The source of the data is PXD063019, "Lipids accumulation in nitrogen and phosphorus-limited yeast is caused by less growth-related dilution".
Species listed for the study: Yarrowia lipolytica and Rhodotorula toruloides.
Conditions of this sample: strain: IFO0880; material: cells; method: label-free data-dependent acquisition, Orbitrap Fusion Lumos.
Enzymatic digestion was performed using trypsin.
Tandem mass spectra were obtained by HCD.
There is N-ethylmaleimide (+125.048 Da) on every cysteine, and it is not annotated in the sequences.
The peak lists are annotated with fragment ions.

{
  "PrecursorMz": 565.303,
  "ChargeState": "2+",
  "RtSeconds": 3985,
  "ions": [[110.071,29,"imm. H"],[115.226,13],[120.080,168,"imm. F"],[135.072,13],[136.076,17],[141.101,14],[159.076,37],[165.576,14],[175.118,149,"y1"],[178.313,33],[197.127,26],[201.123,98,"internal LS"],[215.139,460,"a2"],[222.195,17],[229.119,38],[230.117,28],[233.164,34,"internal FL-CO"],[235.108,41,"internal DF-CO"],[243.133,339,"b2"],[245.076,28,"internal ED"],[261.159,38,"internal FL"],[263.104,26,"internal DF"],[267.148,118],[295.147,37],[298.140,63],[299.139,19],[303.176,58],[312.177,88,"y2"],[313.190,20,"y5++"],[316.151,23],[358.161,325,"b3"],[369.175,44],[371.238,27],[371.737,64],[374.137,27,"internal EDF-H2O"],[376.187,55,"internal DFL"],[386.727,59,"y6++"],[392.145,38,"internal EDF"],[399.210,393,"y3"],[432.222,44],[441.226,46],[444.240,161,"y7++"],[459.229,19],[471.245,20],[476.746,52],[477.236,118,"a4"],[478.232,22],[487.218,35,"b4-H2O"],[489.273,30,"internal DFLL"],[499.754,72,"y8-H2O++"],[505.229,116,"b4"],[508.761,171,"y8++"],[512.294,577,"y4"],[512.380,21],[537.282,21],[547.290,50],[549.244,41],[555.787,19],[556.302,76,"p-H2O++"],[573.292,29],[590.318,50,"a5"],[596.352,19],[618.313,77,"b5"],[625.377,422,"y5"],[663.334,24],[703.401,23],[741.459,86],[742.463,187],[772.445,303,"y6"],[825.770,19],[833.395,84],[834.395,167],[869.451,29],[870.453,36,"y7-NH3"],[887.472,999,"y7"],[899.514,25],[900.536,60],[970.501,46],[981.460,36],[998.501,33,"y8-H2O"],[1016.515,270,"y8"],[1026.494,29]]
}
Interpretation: LEDFLLSHR - very strong
Mods: none; Explained intensity: 76%; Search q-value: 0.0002; Precursor neutral mass: 1128.591 Da; Peptide ends: one end was not made by the enzyme; Residues the ladder does not order: none